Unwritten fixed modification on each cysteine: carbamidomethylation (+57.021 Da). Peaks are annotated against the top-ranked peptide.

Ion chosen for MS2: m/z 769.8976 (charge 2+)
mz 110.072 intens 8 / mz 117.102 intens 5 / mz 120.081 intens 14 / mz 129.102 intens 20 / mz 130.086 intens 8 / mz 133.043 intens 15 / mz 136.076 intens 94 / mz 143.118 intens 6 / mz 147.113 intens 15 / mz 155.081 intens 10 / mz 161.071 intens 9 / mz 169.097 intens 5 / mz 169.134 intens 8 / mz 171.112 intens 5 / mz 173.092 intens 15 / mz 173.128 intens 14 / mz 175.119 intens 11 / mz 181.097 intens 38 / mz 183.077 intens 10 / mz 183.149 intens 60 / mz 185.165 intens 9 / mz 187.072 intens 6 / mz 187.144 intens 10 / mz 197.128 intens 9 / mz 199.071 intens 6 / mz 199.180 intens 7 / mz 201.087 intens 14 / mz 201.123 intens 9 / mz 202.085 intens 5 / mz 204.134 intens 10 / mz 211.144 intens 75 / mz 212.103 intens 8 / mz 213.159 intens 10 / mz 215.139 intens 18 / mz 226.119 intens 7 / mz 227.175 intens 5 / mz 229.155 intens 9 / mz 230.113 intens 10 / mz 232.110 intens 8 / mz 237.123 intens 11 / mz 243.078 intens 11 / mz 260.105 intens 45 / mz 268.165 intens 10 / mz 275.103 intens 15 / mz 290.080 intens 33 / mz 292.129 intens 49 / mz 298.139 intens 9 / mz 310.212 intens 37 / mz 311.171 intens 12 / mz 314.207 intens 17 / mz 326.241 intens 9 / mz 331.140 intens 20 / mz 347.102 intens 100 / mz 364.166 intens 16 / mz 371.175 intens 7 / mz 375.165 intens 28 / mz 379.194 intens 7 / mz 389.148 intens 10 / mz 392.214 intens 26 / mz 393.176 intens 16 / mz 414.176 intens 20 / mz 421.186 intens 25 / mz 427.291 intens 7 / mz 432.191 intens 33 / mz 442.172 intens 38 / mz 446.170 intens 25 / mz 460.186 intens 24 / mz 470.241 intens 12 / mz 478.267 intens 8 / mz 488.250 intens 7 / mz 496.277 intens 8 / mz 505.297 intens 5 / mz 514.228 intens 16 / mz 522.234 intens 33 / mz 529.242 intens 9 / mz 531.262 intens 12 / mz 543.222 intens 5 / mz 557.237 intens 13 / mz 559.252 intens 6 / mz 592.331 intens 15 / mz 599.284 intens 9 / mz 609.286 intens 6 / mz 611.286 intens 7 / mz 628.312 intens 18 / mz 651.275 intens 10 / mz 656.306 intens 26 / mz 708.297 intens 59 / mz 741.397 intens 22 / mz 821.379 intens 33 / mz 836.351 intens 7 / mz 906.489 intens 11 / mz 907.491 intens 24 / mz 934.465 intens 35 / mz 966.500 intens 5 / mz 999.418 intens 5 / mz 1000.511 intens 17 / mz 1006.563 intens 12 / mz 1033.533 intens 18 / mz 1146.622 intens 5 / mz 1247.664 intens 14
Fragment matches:
147.113	y1
204.134	y2
364.166	y3
421.186	y4
522.234	y5
651.275	y6
708.297	y7
821.379	y8
934.465	y9
1033.533	y10
1146.622	y11
1247.664	y12
292.129	b2
393.176	b3
129.102	y1-H2O
130.086	y1-NH3
275.103	b2-NH3
375.165	b3-H2O
488.250	b4-H2O
314.207	internal TLV
326.241	internal LVL
427.291	internal TLVL
133.043	immonium C(cam)
136.076	immonium Y
Best match: YQTLVLIGETGCGK
Probability correct: 0.99
Theoretical neutral mass: 1537.7810 Da | Precursor mass error: -0.2 ppm | Intensity explained: 32% | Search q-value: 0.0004 | Measured neutral mass: 1537.781 Da | Residues whose order the peaks leave open: Y1-Q2

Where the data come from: The study covers Spodoptera frugiperda and Trichoplusia ni. The sample: strain: Sf21; material: cells; extract: tryptic peptides, high pH reversed-phase prefractionated; method: MaxQuant Andromeda peak list, HCD FTMS. Digestion protease: trypsin. These are deconvoluted peaks, so an ion of higher charge, the precursor included, can appear at its 1+ m/z.